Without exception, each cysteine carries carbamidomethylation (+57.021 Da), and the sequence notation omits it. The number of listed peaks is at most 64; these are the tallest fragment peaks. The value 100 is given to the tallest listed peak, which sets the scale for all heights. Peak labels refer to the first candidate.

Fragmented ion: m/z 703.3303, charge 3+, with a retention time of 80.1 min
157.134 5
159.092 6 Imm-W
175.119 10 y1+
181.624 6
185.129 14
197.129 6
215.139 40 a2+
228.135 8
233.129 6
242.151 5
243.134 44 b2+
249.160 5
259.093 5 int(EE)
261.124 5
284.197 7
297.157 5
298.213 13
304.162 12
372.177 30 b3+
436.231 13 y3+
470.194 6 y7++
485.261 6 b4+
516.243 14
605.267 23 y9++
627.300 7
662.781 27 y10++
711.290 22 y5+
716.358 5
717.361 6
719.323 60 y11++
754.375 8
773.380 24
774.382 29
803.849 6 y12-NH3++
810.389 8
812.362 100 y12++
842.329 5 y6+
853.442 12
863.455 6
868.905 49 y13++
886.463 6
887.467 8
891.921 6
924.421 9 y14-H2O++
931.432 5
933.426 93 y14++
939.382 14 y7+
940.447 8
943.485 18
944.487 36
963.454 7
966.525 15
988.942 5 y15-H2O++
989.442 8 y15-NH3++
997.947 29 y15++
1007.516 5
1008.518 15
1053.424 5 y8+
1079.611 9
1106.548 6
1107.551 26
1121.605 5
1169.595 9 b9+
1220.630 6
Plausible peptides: {"LEELWLDRNPMCDNFR": 0.99}
Mods: only the fixed ones
Elemental formula: C91H138N26O28S2
Monoisotopic mass: 2106.9615 Da
Precursor error: +3.6 ppm
Bond coverage: 13 of 15
Precursor neutral mass: 2106.969 Da
Residues whose order the peaks leave open: C12-D13, N14-F15
Another precursor seems to contribute: GAAGALLVYDITSR, 2+, precursor 703.89. Ions: y6+ at 754.375 | y7+ at 853.442 | y8+ at 966.525 | y9+ at 1079.611

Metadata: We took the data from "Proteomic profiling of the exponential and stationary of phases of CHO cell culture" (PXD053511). The sample was sourced from Cricetulus griseus. A non-antibody-producing CHO-K1GS cell line was grown in shake flasks to compare the proteome of exponential and stationary growth phases. Cells were harvested at 96 h (exponential, n = 4 flasks) and at 168 h (stationary, n = 4 flasks) after seeding. Recorded for this sample: strain: CHO-K1GS (non-antibody producing); material: cell pellet; medium: CD FortiCHO with 4 mM L-glutamine; treatment: cycloheximide before harvest; dose: 100 µg/ml for 5 min; time: 96 h (exponential phase). Digestion: trypsin. Instrument and fragmentation method: Orbitrap Eclipse, HCD.